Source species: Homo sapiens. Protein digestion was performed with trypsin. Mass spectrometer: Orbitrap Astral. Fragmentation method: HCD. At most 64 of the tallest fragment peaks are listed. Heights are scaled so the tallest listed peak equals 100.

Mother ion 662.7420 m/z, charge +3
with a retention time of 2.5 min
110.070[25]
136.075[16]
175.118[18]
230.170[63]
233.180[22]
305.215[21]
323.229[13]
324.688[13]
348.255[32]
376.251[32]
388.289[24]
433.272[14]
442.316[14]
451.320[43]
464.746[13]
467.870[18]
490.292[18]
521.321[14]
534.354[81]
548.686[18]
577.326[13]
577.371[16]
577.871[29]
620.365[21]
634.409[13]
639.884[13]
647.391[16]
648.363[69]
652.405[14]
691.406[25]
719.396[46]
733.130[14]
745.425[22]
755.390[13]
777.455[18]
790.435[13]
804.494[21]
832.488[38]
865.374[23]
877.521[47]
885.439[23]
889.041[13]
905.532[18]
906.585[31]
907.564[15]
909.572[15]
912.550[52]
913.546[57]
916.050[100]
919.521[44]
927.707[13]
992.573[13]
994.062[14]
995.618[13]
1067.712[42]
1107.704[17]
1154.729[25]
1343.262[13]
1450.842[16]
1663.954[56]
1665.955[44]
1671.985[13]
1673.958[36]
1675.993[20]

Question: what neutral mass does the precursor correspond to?
(m/z − 1.00728) × 3 = 1985.204 Da.

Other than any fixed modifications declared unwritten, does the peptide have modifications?
Yes. Modification list: a TMTpro tag on the N-terminus, a TMTpro tag on K11 and a TMTpro tag on K12.

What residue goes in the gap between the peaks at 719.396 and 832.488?
The two peaks differ by 113.092; this matches leucine or isoleucine (L/I), residue mass 113.084.

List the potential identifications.
(+304.21)-AGGSAALSPSK(+304.21)K(+304.21)
P(correct): 99%
Other contenders: none

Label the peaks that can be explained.
* 534.354 = y4++
* 648.363 = b5
* 719.396 = b6
* 919.521 = b8
* 451.320 = y1
* 1067.712 = y4
* 832.488 = b7
* 376.251 = b1
* 348.255 = a1
* 577.871 = y5++
* 1154.729 = y5
* 691.406 = a6
* 620.365 = a5
* 804.494 = a7
* 305.215 = tag ion
* 490.292 = b3
* 442.316 = y2++
* 433.272 = b2
* 577.326 = b4
* 634.409 = y6++

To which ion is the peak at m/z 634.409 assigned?
That peak, m/z 634.409, is y6++: the last 6 residues (LSPSKK), charge 2+.

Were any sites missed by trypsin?
Yes, 1: after K11.

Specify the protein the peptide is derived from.
Histone H1.10 (H1-10, Q92522), residues 24 to 35.